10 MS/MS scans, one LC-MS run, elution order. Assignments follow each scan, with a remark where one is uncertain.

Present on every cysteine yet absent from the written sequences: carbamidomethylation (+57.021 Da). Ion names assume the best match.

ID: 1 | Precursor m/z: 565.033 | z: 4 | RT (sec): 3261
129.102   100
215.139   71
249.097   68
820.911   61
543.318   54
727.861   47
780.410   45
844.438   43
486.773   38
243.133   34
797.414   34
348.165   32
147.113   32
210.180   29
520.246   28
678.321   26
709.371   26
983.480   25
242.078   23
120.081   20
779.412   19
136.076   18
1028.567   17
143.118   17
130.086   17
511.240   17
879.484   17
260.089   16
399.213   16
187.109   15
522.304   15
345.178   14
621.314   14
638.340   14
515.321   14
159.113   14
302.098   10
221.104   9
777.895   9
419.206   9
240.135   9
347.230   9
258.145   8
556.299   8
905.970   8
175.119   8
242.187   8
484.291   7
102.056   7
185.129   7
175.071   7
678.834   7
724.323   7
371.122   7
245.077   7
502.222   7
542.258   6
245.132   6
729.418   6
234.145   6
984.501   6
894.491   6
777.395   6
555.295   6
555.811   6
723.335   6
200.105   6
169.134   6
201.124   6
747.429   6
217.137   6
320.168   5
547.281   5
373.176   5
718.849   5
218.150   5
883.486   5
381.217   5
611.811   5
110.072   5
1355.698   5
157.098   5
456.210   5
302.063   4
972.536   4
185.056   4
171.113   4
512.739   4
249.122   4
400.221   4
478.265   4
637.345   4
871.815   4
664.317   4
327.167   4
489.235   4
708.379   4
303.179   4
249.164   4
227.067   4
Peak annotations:
m/z 102.056: Imm-E
m/z 110.072: Imm-H
m/z 129.102: y1-H2O
m/z 130.086: y1-NH3
m/z 147.113: y1
m/z 215.139: a2
m/z 240.135: internal SGI-H2O
m/z 242.078: internal DSG-H2O
m/z 242.187: y2-H2O
m/z 243.133: b2
m/z 258.145: internal SGI
m/z 260.089: internal DSG
m/z 345.178: internal SGIS
m/z 347.230: y3
m/z 373.176: internal DEK
m/z 399.213: y7++
m/z 484.291: y4
m/z 502.222: b5
m/z 547.281: y10-H2O++
m/z 556.299: y10++
m/z 611.811: y11-H2O++
m/z 678.321: y12++
m/z 718.849: y13-H2O++
m/z 727.861: y13++
m/z 777.395: y14++
m/z 777.895: y14++ M+1
m/z 779.412: y7-H2O
m/z 780.410: y7-H2O M+1
m/z 797.414: y7
m/z 820.911: y15++
m/z 905.970: y17++
m/z 983.480: y9
Ranking: {"LEDSGISVVDEKGEPSEHSLK isolated at M+2": "99%"}
Elemental formula: C95H155N25O38; Source protein: RNA polymerase sigma factor SigA (sigA, A0A3S6QT04)

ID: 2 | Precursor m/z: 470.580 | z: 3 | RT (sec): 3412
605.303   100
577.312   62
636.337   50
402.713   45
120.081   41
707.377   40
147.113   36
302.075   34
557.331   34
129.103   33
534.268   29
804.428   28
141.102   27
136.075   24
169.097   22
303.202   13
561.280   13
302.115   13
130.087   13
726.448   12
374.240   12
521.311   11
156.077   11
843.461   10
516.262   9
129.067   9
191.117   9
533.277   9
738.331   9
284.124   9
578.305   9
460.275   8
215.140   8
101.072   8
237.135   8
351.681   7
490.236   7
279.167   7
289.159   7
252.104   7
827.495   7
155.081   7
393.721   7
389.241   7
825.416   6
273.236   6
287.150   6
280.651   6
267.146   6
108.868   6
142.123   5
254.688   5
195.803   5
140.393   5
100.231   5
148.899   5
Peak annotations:
m/z 101.072: internal AG-CO
m/z 120.081: Imm-F
m/z 129.067: internal AG
m/z 129.103: y1-H2O
m/z 130.087: y1-NH3
m/z 141.102: internal AP-CO
m/z 147.113: y1
m/z 169.097: internal AP
m/z 284.124: internal PAD
m/z 287.150: b2-NH3
m/z 303.202: y3
m/z 351.681: b6++
m/z 374.240: y4
m/z 402.713: y8++
m/z 516.262: b4-H2O
m/z 521.311: y5
m/z 534.268: b4
m/z 577.312: a5
m/z 605.303: b5
m/z 636.337: y6
m/z 707.377: y7
m/z 804.428: y8
Ranking: {"FRETAPADFAGVK isolated at M+1": "99%"}
Elemental formula: C64H97N17O19; Source protein: Phosphoglucomutase (BSQ49_03095, A0A3Q8C8Z5)

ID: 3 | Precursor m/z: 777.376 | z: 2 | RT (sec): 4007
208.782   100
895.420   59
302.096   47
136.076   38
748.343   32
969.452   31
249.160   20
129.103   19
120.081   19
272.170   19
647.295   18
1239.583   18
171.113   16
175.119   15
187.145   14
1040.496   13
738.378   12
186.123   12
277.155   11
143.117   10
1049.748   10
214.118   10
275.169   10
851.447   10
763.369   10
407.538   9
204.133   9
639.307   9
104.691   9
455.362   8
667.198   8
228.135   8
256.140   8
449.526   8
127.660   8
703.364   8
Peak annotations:
m/z 120.081: Imm-F
m/z 129.103: y1-H2O
m/z 143.117: a2
m/z 171.113: b2
m/z 186.123: y2-H2O
m/z 204.133: y2
m/z 275.169: y3
m/z 969.452: y9
m/z 1040.496: y10
Ranking: {"IGLNDASETTEFAGK isolated at M+1": "85%", "anything else": "15%"}
Elemental formula: C66H105N17O26; Source protein: Acetate kinase (ackA, A0A3Q8C9Y6)

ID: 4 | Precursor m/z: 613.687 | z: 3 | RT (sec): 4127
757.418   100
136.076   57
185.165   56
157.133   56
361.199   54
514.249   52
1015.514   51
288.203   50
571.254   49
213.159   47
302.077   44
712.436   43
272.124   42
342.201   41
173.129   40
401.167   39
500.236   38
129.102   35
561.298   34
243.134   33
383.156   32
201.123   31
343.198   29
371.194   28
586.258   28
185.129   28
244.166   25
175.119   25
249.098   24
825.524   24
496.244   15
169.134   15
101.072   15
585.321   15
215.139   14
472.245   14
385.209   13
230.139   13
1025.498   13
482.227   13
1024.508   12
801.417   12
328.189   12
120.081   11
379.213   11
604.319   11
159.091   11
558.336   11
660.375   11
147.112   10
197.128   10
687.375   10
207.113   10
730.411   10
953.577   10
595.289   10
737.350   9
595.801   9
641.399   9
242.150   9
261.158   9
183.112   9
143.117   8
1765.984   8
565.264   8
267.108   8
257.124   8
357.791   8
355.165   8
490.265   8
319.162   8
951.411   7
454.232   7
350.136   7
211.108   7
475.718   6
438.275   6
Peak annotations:
m/z 101.072: Imm-Q
m/z 175.119: y1
m/z 288.203: y2
m/z 379.213: y7++
m/z 490.265: y4
m/z 561.298: y5
m/z 641.399: b6
m/z 660.375: y6
m/z 712.436: b7
m/z 757.418: y7
m/z 825.524: b8
m/z 953.577: b9
Ranking: {"KTAQVIALQQPVASDLR isolated at M+1": "98%"}
Elemental formula: C80H140N24O25; Source protein: Phosphate-specific transport system accessory protein PhoU (BSQ49_08555, A0A3Q8CMB7)

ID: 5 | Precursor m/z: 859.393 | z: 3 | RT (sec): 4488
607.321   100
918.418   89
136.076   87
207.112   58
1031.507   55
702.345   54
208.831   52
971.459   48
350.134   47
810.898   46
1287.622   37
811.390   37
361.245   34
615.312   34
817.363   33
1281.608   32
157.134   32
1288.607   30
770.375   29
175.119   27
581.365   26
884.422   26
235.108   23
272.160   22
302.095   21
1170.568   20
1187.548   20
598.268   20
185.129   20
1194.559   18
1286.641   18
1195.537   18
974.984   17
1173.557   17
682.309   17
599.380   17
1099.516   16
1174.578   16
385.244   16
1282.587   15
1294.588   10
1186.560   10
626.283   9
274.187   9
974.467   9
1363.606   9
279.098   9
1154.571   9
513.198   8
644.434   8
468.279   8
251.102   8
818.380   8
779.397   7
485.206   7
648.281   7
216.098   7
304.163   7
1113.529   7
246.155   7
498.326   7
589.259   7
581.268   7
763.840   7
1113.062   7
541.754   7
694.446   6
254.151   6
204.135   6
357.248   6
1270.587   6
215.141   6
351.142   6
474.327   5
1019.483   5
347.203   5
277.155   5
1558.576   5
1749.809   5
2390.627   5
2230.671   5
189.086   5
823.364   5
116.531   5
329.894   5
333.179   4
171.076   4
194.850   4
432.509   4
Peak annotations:
m/z 136.076: Imm-Y
m/z 157.134: a2
m/z 175.119: y1
m/z 185.129: b2
m/z 216.098: internal TGG
m/z 254.151: b3-H2O
m/z 272.160: b3
m/z 274.187: y2
m/z 589.259: b13-H2O++
m/z 598.268: b13++
m/z 615.312: y5
m/z 682.309: b15-H2O++
m/z 702.345: y6
m/z 763.840: b16-H2O++
m/z 817.363: y7
m/z 918.418: y8
m/z 1031.507: y9
m/z 1194.559: y10
m/z 1195.537: b13
m/z 1281.608: y11
m/z 1294.588: b14
m/z 1363.606: b15-H2O
Ranking: {"ALSMTGGHGDGPNVSYLTDSPDEVR isolated at M+1": "99%"}
Elemental formula: C107H167N31O41S; Source protein: Amidohydrolase (BSQ49_05870, A0A3S6QP13)

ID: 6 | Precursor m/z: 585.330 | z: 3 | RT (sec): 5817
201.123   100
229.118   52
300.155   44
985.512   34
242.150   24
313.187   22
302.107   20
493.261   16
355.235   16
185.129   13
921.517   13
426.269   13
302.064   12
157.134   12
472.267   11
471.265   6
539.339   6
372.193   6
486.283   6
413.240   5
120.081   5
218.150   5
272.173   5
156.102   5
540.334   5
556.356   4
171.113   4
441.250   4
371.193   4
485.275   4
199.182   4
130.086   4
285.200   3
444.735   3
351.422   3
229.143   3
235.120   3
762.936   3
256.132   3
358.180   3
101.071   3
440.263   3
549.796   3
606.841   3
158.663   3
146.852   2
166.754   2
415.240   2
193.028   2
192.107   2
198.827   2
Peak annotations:
m/z 101.071: Imm-Q
m/z 130.086: y1-NH3
m/z 157.134: internal IA-CO
m/z 185.129: internal IA
m/z 201.123: a2
m/z 218.150: y2
m/z 229.118: b2
m/z 235.120: internal PH
m/z 242.150: internal LQ
m/z 300.155: b3
m/z 313.187: internal ALQ
m/z 355.235: internal LQL
m/z 413.240: b4
m/z 426.269: internal IALQ
m/z 444.735: y8++
m/z 493.261: y9++
m/z 549.796: y10++
m/z 921.517: y9-CH4SO
m/z 985.512: y9
Ranking: {"DIALQLLPHLM[+15.9949]TTAAK isolated at M+2": "90%"}
Elemental formula: C78H134N20O23S; Source protein: Threonine synthase (BSQ49_00340, A0A3S6QLX5)

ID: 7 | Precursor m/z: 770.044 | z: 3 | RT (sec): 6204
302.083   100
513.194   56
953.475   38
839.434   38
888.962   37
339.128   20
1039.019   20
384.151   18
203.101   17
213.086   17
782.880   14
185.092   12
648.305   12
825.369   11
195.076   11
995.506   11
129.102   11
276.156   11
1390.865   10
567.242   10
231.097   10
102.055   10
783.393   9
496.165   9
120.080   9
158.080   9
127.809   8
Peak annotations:
m/z 102.055: a1
m/z 129.102: y1-H2O
m/z 203.101: a2
m/z 213.086: b2-H2O
m/z 231.097: b2
m/z 276.156: y2
m/z 384.151: b4-H2O
m/z 513.194: b5-H2O
m/z 648.305: y11++
m/z 782.880: y13++
m/z 825.369: y7
m/z 839.434: y14++
m/z 888.962: y15++
m/z 953.475: y16++
m/z 995.506: b9-NH3
m/z 1039.019: y18++
Ranking: {"ETGNEVLRLPEMLDM[+15.9949]TSVEK isolated at M+1": "80%", "ETGNEVLRLPEM[+15.9949]LDMTSVEK isolated at M+1": "10%"}
The fragments leave the site open.
Source protein: Lactate dehydrogenase (BSQ49_06755, A0A3S6QQF8)

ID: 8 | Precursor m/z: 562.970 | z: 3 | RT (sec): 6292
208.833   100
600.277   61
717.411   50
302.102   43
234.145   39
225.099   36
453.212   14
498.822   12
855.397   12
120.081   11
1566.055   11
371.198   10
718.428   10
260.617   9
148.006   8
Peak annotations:
m/z 120.081: Imm-F
m/z 225.099: b2
m/z 234.145: y2
m/z 453.212: b4
m/z 600.277: b5
m/z 717.411: y6
m/z 855.397: b8
Ranking: {"SHVEFPSAIEQLLSK isolated at M+2": "90%"}
Elemental formula: C76H121N19O24; Source protein: Threonine synthase (BSQ49_00340, A0A3S6QLX5)

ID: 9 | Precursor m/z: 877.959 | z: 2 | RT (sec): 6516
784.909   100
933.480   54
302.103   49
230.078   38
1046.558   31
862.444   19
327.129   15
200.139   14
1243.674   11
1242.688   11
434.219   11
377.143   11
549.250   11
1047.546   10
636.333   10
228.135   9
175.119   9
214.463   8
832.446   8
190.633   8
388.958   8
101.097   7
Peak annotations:
m/z 175.119: y1
m/z 230.078: internal GN[+0.9840]G
m/z 327.129: internal PGN[+0.9840]G
m/z 434.219: y3
m/z 549.250: y4
m/z 784.909: y15++
m/z 862.444: y7
m/z 933.480: y8
m/z 1046.558: y9
m/z 1242.688: y11
Ranking: {"VSPGN[+0.9840]GPVIASLIDQMR": "90%"}
Elemental formula: C75H127N21O25S; Source protein: Arginine repressor (argR, A0A3S6QPR3)

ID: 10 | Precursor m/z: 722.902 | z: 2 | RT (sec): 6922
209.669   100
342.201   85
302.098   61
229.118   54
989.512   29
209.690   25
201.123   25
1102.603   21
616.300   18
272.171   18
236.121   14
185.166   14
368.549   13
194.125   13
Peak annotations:
m/z 201.123: a2
m/z 229.118: b2
m/z 342.201: b3
m/z 989.512: y9
m/z 1102.603: y10
Ranking: {"DILIVEDIIDTGK isolated at M+1": "90%"}
Elemental formula: C64H110N14O23; Source protein: Hypoxanthine phosphoribosyltransferase (BSQ49_02605, A0A3S6QML7)

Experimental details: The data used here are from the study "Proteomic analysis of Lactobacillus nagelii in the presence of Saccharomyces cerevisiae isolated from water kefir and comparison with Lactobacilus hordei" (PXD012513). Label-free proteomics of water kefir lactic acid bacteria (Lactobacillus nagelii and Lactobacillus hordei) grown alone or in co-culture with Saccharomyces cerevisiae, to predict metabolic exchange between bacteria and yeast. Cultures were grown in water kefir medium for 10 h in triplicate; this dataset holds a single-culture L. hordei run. Sample conditions: organism: Liquorilactobacillus hordei; strain: TMW 1.1822; material: whole culture cells; treatment: none (single culture); time: 10 hour; medium: water kefir medium. enzyme=trypsin. Which instrument and fragmentation? Q Exactive HF and HCD.